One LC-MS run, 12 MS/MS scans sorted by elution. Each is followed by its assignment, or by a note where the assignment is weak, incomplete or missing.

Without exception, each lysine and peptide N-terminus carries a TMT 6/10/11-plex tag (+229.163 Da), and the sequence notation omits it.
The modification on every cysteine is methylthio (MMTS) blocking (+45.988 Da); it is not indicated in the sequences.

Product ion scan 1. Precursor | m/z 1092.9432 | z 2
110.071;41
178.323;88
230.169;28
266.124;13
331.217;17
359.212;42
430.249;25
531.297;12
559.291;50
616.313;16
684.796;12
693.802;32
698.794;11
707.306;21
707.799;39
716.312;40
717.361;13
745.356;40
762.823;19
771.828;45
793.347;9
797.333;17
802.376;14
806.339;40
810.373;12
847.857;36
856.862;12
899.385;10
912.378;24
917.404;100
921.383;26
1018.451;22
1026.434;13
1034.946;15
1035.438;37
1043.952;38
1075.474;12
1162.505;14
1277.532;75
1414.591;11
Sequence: EAEGEGNTGSDHQST[+79.9663]ELD (prob. 45%); EAEGEGNTGSDHQS[+79.9663]TELD (prob. 35%); EAEGEGNT[+79.9663]GSDHQSTELD (prob. 5%); something unlisted (prob. 15%)
Peak labels for the first candidate:
110.071;41 [H immonium]
178.323;88 [?]
230.169;28 [cleaved tag]
266.124;13 [?]
331.217;17 [a1]
359.212;42 [b1]
430.249;25 [b2]
531.297;12 [a3]
559.291;50 [b3]
616.313;16 [b4]
684.796;12 [?]
693.802;32 [?]
698.794;11 [b12-NH3^2+]
707.306;21 [b12^2+]
707.799;39 [?]
716.312;40 [?]
717.361;13 [a5]
745.356;40 [b5]
762.823;19 [b13-NH3^2+]
771.828;45 [?]
793.347;9 [?]
797.333;17 [?]
802.376;14 [b6]
806.339;40 [b14-NH3^2+]
810.373;12 [?]
847.857;36 [?]
856.862;12 [?]
899.385;10 [b7-NH3]
912.378;24 [?]
917.404;100 [?]
921.383;26 [?]
1018.451;22 [?]
1026.434;13 [?]
1034.946;15 [?]
1035.438;37 [?]
1043.952;38 [precursor-H3PO4^2+]
1075.474;12 [?]
1162.505;14 [?]
1277.532;75 [?]
1414.591;11 [?]

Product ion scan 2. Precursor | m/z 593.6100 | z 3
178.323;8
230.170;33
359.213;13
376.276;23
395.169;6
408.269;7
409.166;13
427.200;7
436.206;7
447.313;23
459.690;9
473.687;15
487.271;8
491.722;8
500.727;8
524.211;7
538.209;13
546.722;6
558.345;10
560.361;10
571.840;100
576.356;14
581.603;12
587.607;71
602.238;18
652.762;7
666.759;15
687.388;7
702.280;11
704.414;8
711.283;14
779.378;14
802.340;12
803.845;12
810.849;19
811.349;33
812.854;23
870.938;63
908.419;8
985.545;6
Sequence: unknown

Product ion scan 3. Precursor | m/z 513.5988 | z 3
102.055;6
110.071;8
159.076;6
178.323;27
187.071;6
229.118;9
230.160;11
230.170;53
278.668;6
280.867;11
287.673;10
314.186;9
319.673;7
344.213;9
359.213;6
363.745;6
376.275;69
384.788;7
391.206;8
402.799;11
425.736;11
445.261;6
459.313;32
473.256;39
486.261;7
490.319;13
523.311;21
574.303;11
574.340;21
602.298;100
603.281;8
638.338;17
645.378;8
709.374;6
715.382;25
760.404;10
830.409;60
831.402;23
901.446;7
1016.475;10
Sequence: NEELDAMMK (prob. 90%)
Modifications: only the fixed ones; Chemical formula: C59[13C]8H113N13[15N]2O21S2; Mass error: -9.1 ppm; Intensity explained: 57%
Peak labels:
102.055;6 [E immonium]
110.071;8 [?]
159.076;6 [int(DA-CO)]
178.323;27 [?]
187.071;6 [int(DA)]
229.118;9 [int(LD)]
230.160;11 [?]
230.170;53 [cleaved tag]
278.668;6 [?]
280.867;11 [?]
287.673;10 [?]
314.186;9 [?]
319.673;7 [?]
344.213;9 [b1]
359.213;6 [?]
363.745;6 [?]
376.275;69 [y1]
384.788;7 [?]
391.206;8 [?]
402.799;11 [?]
425.736;11 [?]
445.261;6 [a2]
459.313;32 [?]
473.256;39 [b2]
486.261;7 [?]
490.319;13 [?]
523.311;21 [?]
574.303;11 [a3]
574.340;21 [?]
602.298;100 [b3]
603.281;8 [?]
638.338;17 [?]
645.378;8 [?]
709.374;6 [?]
715.382;25 [b4]
760.404;10 [?]
830.409;60 [b5]
831.402;23 [?]
901.446;7 [b6]
1016.475;10 [?]

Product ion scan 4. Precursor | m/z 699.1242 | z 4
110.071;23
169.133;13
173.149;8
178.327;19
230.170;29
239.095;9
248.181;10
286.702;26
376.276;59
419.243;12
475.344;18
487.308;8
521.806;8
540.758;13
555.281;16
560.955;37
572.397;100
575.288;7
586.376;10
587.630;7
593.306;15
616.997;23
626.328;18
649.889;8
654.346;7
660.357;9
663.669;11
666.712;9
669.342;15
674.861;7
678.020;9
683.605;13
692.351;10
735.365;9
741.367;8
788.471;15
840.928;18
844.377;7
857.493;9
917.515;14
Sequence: VSAVNHY[+79.9663]GKGEPVQ[+0.9840]SEPVK (prob. 90%)
Modifications: phosphorylation on Y7 and deamidation on Q14; Chemical formula: C113[13C]12H201N27[15N]3O39P; Mass error: -1.5 ppm; Intensity explained: 67%
Peak labels:
110.071;23 [H immonium]
169.133;13 [?]
173.149;8 [?]
178.327;19 [?]
230.170;29 [cleaved tag]
239.095;9 [?]
248.181;10 [?]
286.702;26 [y3^2+]
376.276;59 [y1]
419.243;12 [b6^2+]
475.344;18 [y2]
487.308;8 [b3]
521.806;8 [?]
540.758;13 [b7^2+]
555.281;16 [?]
560.955;37 [b11^3+]
572.397;100 [y3]
575.288;7 [?]
586.376;10 [b4]
587.630;7 [?]
593.306;15 [b12^3+]
616.997;23 [?]
626.328;18 [b13^3+]
649.889;8 [?]
654.346;7 [?]
660.357;9 [?]
663.669;11 [?]
666.712;9 [?]
669.342;15 [b14^3+]
674.861;7 [?]
678.020;9 [?]
683.605;13 [?]
692.351;10 [?]
735.365;9 [?]
741.367;8 [b16^3+]
788.471;15 [y5]
840.928;18 [b11^2+]
844.377;7 [?]
857.493;9 [y12^2+]
917.515;14 [y6]

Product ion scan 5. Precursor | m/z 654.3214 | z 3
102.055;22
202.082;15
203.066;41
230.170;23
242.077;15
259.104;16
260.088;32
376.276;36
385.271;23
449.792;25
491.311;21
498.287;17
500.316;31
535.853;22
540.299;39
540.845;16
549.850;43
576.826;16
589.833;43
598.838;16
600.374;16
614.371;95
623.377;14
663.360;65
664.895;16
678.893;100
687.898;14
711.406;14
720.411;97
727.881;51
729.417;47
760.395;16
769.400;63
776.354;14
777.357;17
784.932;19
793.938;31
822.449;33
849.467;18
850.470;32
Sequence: KLS[+79.9663]ETVEETEGNS (prob. 98%)
Modifications: phosphorylation on S3; Chemical formula: C73[13C]8H136N17[15N]2O34P; Mass error: -1.0 ppm; Intensity explained: 69%; Peptide ends: one end was not made by the enzyme
Peak labels:
102.055;22 [E immonium]
202.082;15 [y2-H2O]
203.066;41 [y2-NH3]
230.170;23 [cleaved tag]
242.077;15 [?]
259.104;16 [y3-H2O]
260.088;32 [y3-NH3]
376.276;36 [?]
385.271;23 [b3-H3PO4^2+]
449.792;25 [b4-H3PO4^2+]
491.311;21 [?]
498.287;17 [?]
500.316;31 [b5-H3PO4^2+]
535.853;22 [?]
540.299;39 [b5-H2O^2+]
540.845;16 [?]
549.850;43 [b6-H3PO4^2+]
576.826;16 [?]
589.833;43 [b6-H2O^2+]
598.838;16 [b6^2+]
600.374;16 [?]
614.371;95 [b7-H3PO4^2+]
623.377;14 [?]
663.360;65 [b7^2+]
664.895;16 [?]
678.893;100 [b8-H3PO4^2+]
687.898;14 [?]
711.406;14 [?]
720.411;97 [?]
727.881;51 [b8^2+]
729.417;47 [b9-H3PO4^2+]
760.395;16 [?]
769.400;63 [b9-H2O^2+]
776.354;14 [?]
777.357;17 [?]
784.932;19 [?]
793.938;31 [b10-H3PO4^2+]
822.449;33 [b11-H3PO4^2+]
849.467;18 [?]
850.470;32 [b3-NH3]

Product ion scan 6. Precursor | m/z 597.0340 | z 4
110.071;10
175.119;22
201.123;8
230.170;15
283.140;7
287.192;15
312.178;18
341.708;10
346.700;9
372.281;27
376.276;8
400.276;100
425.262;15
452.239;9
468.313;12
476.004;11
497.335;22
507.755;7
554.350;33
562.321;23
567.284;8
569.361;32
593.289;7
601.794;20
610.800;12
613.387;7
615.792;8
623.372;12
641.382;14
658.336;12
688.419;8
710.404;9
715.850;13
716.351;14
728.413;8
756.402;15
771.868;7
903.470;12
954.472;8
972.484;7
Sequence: GIPGSSEDLS[+79.9663]TEFGHHIHR (prob. 95%)
Modifications: phosphorylation on S10; Chemical formula: C97[13C]4H155N29[15N]O35P; Mass error: -1.9 ppm; Intensity explained: 74%; Peptide ends: one end was not made by the enzyme
Peak labels:
110.071;10 [H immonium]
175.119;22 [y1]
201.123;8 [?]
230.170;15 [cleaved tag]
283.140;7 [?]
287.192;15 [b1]
312.178;18 [y2]
341.708;10 [?]
346.700;9 [?]
372.281;27 [a2]
376.276;8 [?]
400.276;100 [b2]
425.262;15 [y3]
452.239;9 [y7^2+]
468.313;12 [?]
476.004;11 [?]
497.335;22 [?]
507.755;7 [y8-H2O^2+]
554.350;33 [b4]
562.321;23 [y4]
567.284;8 [y9^2+]
569.361;32 [?]
593.289;7 [?]
601.794;20 [y10-H3PO4^2+]
610.800;12 [?]
613.387;7 [a5]
615.792;8 [?]
623.372;12 [b5-H2O]
641.382;14 [b5]
658.336;12 [y11-H3PO4^2+]
688.419;8 [?]
710.404;9 [b6-H2O]
715.850;13 [y12-H3PO4^2+]
716.351;14 [y12-H3PO4^2+ M+1]
728.413;8 [b6]
756.402;15 [y6]
771.868;7 [?]
903.470;12 [y7]
954.472;8 [b8-H2O]
972.484;7 [b8]

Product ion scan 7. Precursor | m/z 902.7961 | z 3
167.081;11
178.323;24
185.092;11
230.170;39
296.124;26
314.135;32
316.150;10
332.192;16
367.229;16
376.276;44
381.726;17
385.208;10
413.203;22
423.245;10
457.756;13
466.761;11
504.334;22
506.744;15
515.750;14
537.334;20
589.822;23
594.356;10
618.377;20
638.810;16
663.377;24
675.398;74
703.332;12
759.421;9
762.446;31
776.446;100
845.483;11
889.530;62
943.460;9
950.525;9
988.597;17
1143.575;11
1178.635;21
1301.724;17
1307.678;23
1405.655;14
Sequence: HGIGS[+79.9663]VTSIDEPSQVITGNQK via the M+1 peak (prob. 98%)
Modifications: phosphorylation on S5; Chemical formula: C107[13C]8H192N29[15N]2O41P; Intensity explained: 85%
Peak labels:
167.081;11 [int(PS-H2O)]
178.323;24 [?]
185.092;11 [int(PS)]
230.170;39 [cleaved tag]
296.124;26 [int(EPS-H2O)]
314.135;32 [int(EPS)]
316.150;10 [int(SID)]
332.192;16 [b5-H3PO4^2+]
367.229;16 [b1]
376.276;44 [y1]
381.726;17 [b6-H3PO4^2+]
385.208;10 [?]
413.203;22 [?]
423.245;10 [?]
457.756;13 [?]
466.761;11 [?]
504.334;22 [y2]
506.744;15 [?]
515.750;14 [b8-H2O^2+]
537.334;20 [b3]
589.822;23 [b10-H3PO4^2+]
594.356;10 [b4]
618.377;20 [y3]
638.810;16 [b10^2+]
663.377;24 [b5-H3PO4]
675.398;74 [y4]
703.332;12 [b11^2+]
759.421;9 [y5-NH3]
762.446;31 [b6-H3PO4]
776.446;100 [y5]
845.483;11 [?]
889.530;62 [y6]
943.460;9 [b7-H2O]
950.525;9 [b8-H3PO4]
988.597;17 [y7]
1143.575;11 [b9-H2O]
1178.635;21 [b10-H3PO4]
1301.724;17 [?]
1307.678;23 [b11-H3PO4]
1405.655;14 [b11]

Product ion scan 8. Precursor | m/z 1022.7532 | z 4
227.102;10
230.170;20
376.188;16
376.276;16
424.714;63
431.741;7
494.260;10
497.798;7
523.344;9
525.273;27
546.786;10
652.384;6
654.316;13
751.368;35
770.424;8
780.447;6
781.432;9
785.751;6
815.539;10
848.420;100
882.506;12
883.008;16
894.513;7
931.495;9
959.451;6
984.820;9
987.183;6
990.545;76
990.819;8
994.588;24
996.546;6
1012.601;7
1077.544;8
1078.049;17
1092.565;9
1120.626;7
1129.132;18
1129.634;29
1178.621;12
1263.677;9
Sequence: RLSLT[+79.9663]PDPEKGEPPALDPESQGGEAQPPECK via the M+2 peak (prob. 70%); RLS[+79.9663]LTPDPEKGEPPALDPESQGGEAQPPECK via the M+2 peak (prob. 10%); something unlisted (prob. 20%)
Peak labels for the first candidate:
227.102;10 [int(PE)]
230.170;20 [cleaved tag]
376.188;16 [y4^2+]
376.276;16 [y1]
424.714;63 [y5^2+]
431.741;7 [b5-H2O^2+]
494.260;10 [int(PPALD)]
497.798;7 [b7-H3PO4^2+]
523.344;9 [?]
525.273;27 [y2]
546.786;10 [b7^2+]
652.384;6 [?]
654.316;13 [y3]
751.368;35 [y4]
770.424;8 [int(PEKGE)]
780.447;6 [?]
781.432;9 [?]
785.751;6 [b17^3+]
815.539;10 [?]
848.420;100 [y5]
882.506;12 [b12-H3PO4^2+]
883.008;16 [b12-H3PO4^2+ M+1]
894.513;7 [?]
931.495;9 [b12^2+]
959.451;6 [y6-NH3]
984.820;9 [?]
987.183;6 [?]
990.545;76 [?]
990.819;8 [?]
994.588;24 [b7-H3PO4]
996.546;6 [?]
1012.601;7 [?]
1077.544;8 [?]
1078.049;17 [?]
1092.565;9 [b7]
1120.626;7 [?]
1129.132;18 [b17-H3PO4^2+]
1129.634;29 [b17-H3PO4^2+ M+1]
1178.621;12 [?]
1263.677;9 [?]

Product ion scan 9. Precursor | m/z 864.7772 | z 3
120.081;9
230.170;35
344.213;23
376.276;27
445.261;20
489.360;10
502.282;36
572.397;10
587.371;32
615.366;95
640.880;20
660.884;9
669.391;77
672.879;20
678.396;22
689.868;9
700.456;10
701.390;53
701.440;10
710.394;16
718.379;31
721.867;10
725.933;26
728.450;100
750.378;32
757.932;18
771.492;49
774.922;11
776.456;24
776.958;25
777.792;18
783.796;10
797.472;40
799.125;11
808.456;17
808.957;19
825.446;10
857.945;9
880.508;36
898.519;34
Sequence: NTGIICTIGPASRS[+79.9663]VEM[+15.9949]LK via the M+2 peak (prob. 55%); NTGIICTIGPAS[+79.9663]RSVEM[+15.9949]LK via the M+2 peak (prob. 40%)
Peak labels for the first candidate:
120.081;9 [?]
230.170;35 [cleaved tag]
344.213;23 [b1]
376.276;27 [y1]
445.261;20 [b2]
489.360;10 [y2]
502.282;36 [b3]
572.397;10 [y3-CH4SO]
587.371;32 [a4]
615.366;95 [b4]
640.880;20 [?]
660.884;9 [?]
669.391;77 [?]
672.879;20 [y10-H3PO4^2+]
678.396;22 [?]
689.868;9 [y10-CH4SO^2+]
700.456;10 [a5]
701.390;53 [y11-H3PO4^2+]
701.440;10 [y4-CH4SO]
710.394;16 [?]
718.379;31 [y11-CH4SO^2+]
721.867;10 [y10^2+]
725.933;26 [?]
728.450;100 [b5]
750.378;32 [y11^2+]
757.932;18 [y12-H3PO4^2+]
771.492;49 [?]
774.922;11 [?]
776.456;24 [?]
776.958;25 [?]
777.792;18 [?]
783.796;10 [?]
797.472;40 [?]
799.125;11 [?]
808.456;17 [y13-H3PO4^2+]
808.957;19 [y13-H3PO4^2+ M+1]
825.446;10 [?]
857.945;9 [?]
880.508;36 [?]
898.519;34 [?]

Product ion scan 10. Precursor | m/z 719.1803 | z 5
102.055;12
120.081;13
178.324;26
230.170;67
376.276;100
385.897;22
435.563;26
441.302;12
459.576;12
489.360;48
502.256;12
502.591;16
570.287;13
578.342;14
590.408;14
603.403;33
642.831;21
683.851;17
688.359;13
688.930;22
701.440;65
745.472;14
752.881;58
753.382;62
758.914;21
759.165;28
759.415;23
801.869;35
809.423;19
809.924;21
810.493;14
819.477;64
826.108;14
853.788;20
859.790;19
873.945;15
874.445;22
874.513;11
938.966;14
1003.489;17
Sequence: AELS[+79.9663]EGKCAELEEELKTVTN[+0.9840]NLK (prob. 85%); AELS[+79.9663]EGKCAELEEELKTVTNN[+0.9840]LK (prob. 5%)
Modifications: phosphorylation on S4 and deamidation on N20; Chemical formula: C140[13C]16H264N31[15N]4O53PS2; Mass error: +0.4 ppm; Intensity explained: 65%
Peak labels for the first candidate:
102.055;12 [E immonium]
120.081;13 [?]
178.324;26 [?]
230.170;67 [cleaved tag]
376.276;100 [y1]
385.897;22 [?]
435.563;26 [?]
441.302;12 [?]
459.576;12 [?]
489.360;48 [y2]
502.256;12 [?]
502.591;16 [?]
570.287;13 [?]
578.342;14 [b7-H3PO4^2+]
590.408;14 [?]
603.403;33 [y3]
642.831;21 [?]
683.851;17 [?]
688.359;13 [b9-H3PO4^2+]
688.930;22 [y8^2+]
701.440;65 [int(ELKT)]
745.472;14 [y9^2+]
752.881;58 [b10-H3PO4^2+]
753.382;62 [b10-H3PO4^2+ M+1]
758.914;21 [?]
759.165;28 [?]
759.415;23 [?]
801.869;35 [b10^2+]
809.423;19 [b11-H3PO4^2+]
809.924;21 [b11-H3PO4^2+ M+1]
810.493;14 [?]
819.477;64 [y5]
826.108;14 [?]
853.788;20 [?]
859.790;19 [?]
873.945;15 [b12-H3PO4^2+]
874.445;22 [b12-H3PO4^2+ M+1]
874.513;11 [y11^2+]
938.966;14 [?]
1003.489;17 [?]

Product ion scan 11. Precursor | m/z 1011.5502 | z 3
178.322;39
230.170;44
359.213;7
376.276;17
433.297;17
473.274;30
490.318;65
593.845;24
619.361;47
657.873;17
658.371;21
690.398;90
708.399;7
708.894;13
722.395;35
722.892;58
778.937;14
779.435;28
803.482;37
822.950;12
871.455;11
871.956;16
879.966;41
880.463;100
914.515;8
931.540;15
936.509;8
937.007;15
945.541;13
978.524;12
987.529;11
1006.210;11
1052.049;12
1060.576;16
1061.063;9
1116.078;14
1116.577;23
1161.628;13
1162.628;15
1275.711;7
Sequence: ENKN[+0.9840]LQQEISDLTEQIAEGGK (prob. 75%); EN[+0.9840]KNLQQEISDLTEQIAEGGK (prob. 25%)
Peak labels for the first candidate:
178.322;39 [?]
230.170;44 [cleaved tag]
359.213;7 [b1]
376.276;17 [y1]
433.297;17 [y2]
473.274;30 [b4^2+]
490.318;65 [y3]
593.845;24 [b6^2+]
619.361;47 [y4]
657.873;17 [b7^2+]
658.371;21 [b7^2+ M+1]
690.398;90 [y5]
708.399;7 [?]
708.894;13 [?]
722.395;35 [b8^2+]
722.892;58 [b8^2+ M+1]
778.937;14 [b9^2+]
779.435;28 [?]
803.482;37 [y6]
822.950;12 [?]
871.455;11 [b11-NH3^2+]
871.956;16 [b11-NH3^2+ M+1]
879.966;41 [b11^2+]
880.463;100 [?]
914.515;8 [y7-NH3]
931.540;15 [y7]
936.509;8 [b12^2+]
937.007;15 [b12^2+ M+1]
945.541;13 [b4]
978.524;12 [b13-NH3^2+]
987.529;11 [?]
1006.210;11 [?]
1052.049;12 [?]
1060.576;16 [y8]
1061.063;9 [?]
1116.078;14 [?]
1116.577;23 [?]
1161.628;13 [y9]
1162.628;15 [y9 M+1]
1275.711;7 [?]

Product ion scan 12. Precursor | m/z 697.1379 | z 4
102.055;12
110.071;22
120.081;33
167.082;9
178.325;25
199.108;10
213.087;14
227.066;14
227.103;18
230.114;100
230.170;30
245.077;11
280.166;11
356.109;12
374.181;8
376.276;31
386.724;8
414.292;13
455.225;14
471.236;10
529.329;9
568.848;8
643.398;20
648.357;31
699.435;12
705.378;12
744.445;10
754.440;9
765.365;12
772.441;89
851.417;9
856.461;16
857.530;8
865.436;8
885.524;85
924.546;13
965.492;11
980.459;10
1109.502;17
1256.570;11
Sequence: AITQELPS[+79.9663]LLGSIGLGKNPGAPN (prob. 55%); AITQELPSLLGS[+79.9663]IGLGKNPGAPN (prob. 35%)
Peak labels for the first candidate:
102.055;12 [E immonium]
110.071;22 [?]
120.081;33 [?]
167.082;9 [?]
178.325;25 [?]
199.108;10 [?]
213.087;14 [y2-NH3]
227.066;14 [?]
227.103;18 [?]
230.114;100 [y2]
230.170;30 [cleaved tag]
245.077;11 [?]
280.166;11 [?]
356.109;12 [?]
374.181;8 [?]
376.276;31 [?]
386.724;8 [?]
414.292;13 [b2]
455.225;14 [y5]
471.236;10 [?]
529.329;9 [int(GKN)]
568.848;8 [?]
643.398;20 [b4]
648.357;31 [?]
699.435;12 [?]
705.378;12 [?]
744.445;10 [a5]
754.440;9 [?]
765.365;12 [?]
772.441;89 [b5]
851.417;9 [?]
856.461;16 [?]
857.530;8 [a6]
865.436;8 [?]
885.524;85 [b6]
924.546;13 [?]
965.492;11 [?]
980.459;10 [?]
1109.502;17 [?]
1256.570;11 [?]

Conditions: Species sampled: Mus musculus. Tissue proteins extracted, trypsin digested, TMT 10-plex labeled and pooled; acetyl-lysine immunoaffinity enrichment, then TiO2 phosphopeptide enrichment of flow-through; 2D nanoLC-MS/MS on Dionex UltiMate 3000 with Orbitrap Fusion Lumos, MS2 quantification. Sample conditions: strain: C57BL/6J; material: quadriceps muscle; extract: TiO2 phosphopeptide enrichment (acetyl-lysine flow-through); sex: male; mixed groups: young, aged, aged + Corylin, pooled reference. The proteins underwent trypsin digestion. Tandem mass spectra were obtained on Orbitrap Fusion Lumos.